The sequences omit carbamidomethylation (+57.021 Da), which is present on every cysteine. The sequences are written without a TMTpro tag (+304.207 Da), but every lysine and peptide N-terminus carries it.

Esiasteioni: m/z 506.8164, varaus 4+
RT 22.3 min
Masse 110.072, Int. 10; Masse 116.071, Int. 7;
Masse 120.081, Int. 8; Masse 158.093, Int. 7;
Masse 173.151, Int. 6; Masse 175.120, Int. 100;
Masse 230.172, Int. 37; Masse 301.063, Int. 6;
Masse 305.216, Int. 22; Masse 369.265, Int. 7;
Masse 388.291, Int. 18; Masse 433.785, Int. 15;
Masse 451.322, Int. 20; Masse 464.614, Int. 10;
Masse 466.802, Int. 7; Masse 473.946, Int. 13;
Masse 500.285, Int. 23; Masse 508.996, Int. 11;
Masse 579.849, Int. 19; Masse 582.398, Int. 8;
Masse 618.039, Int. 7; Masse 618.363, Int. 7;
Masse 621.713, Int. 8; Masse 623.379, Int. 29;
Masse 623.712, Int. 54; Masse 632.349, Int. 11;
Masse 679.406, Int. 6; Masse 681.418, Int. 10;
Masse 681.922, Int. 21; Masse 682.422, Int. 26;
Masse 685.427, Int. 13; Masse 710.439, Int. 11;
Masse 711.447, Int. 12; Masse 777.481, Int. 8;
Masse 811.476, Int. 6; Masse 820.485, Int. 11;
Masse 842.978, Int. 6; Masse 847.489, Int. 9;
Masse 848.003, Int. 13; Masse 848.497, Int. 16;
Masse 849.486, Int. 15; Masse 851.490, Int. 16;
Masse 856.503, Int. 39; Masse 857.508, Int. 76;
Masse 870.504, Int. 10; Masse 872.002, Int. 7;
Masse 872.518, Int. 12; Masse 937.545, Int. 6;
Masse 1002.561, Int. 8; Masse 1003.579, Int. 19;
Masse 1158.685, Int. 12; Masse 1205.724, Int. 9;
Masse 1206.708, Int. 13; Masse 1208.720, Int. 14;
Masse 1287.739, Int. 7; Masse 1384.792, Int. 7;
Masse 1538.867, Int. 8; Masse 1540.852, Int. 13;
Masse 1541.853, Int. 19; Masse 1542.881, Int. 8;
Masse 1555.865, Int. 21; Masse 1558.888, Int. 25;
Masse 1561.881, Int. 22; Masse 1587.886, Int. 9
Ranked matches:
- KEPEKPIDR	0.99
Error: +5.8 ppm; Explained intensity: 22%; Order not fixed by the main ion series: P3-E4, P6-D8
Fragment annotation: 175.12 is y1, 500.29 is y4, 305.22 is cleaved tag, 579.85 is y7²⁺, 433.79 is b2²⁺, 1158.69 is y7, 509.00 is b5³⁺, 158.09 is y1-NH3, 1287.74 is y8, 369.27 is b1²⁺, 466.80 is y5²⁺

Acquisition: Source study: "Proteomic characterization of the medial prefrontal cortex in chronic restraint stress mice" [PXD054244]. Taxonomy: Mus musculus. Experimental condition: material: medial prefrontal cortex. The enzyme used for digestion was trypsin. The data come from Orbitrap Fusion Lumos.